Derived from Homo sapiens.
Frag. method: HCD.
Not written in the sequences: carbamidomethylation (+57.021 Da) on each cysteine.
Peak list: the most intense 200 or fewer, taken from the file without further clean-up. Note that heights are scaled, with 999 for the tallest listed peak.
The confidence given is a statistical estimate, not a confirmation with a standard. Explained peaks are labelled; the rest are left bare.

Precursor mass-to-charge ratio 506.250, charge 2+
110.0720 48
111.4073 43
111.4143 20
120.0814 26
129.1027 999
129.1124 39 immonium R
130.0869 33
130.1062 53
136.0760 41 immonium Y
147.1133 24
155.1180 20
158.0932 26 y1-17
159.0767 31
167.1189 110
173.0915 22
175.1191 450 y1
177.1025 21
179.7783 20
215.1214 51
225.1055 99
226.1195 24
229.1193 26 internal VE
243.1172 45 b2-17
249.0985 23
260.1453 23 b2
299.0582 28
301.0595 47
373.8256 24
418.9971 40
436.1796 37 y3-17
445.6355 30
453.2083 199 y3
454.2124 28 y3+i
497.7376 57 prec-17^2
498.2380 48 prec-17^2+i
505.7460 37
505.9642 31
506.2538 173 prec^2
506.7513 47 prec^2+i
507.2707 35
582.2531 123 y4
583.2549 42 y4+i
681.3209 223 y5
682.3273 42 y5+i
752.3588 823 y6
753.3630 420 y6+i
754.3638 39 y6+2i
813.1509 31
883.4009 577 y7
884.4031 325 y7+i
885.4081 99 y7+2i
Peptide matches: {"KMAVEYDR": "99%"}
Molecular formula: C43H70N12O14S
Calculated monoisotopic mass: 1010.4855 Da
Bonds covered: 6 of 7
Source protein: Beta-1,3-N-acetylglucosaminyltransferase lunatic fringe (LFNG, Q8NES3)
Measured neutral mass: 1010.485 Da